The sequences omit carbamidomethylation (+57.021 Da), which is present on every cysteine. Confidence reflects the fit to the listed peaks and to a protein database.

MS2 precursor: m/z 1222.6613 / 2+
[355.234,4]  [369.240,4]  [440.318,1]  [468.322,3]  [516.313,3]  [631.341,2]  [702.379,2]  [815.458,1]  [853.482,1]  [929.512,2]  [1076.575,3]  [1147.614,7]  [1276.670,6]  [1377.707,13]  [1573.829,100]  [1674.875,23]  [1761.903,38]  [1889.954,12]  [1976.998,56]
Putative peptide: LLAAVSQSTPVTEAFNLADDILR
Chance of being right: 99%
Modifications: none | Chemical formula: C108H178N28O36 | Calculated monoisotopic mass: 2443.2959 Da | Matched intensity: 98% | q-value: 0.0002 | Stretches of unproven order: L1-V5, P10-V11, D20-R23
Fragment annotation:
[355.234,4](int LAAV)  [369.240,4](?)  [440.318,1](?)  [468.322,3](b5)  [516.313,3](y4)  [631.341,2](y5)  [702.379,2](y6)  [815.458,1](y7)  [853.482,1](b9-18)  [929.512,2](y8)  [1076.575,3](y9)  [1147.614,7](y10)  [1276.670,6](y11)  [1377.707,13](y12)  [1573.829,100](y14)  [1674.875,23](y15)  [1761.903,38](y16)  [1889.954,12](y17)  [1976.998,56](y18)

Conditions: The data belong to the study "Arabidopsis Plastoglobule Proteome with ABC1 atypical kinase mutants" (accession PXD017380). Source species: Arabidopsis thaliana. Sample conditions: strain: Col-0; time: 2.5 weeks growth; medium: soil, 16 hour photoperiod. Enzyme: trypsin. The mass spectrometer used for acquisition was Q Exactive.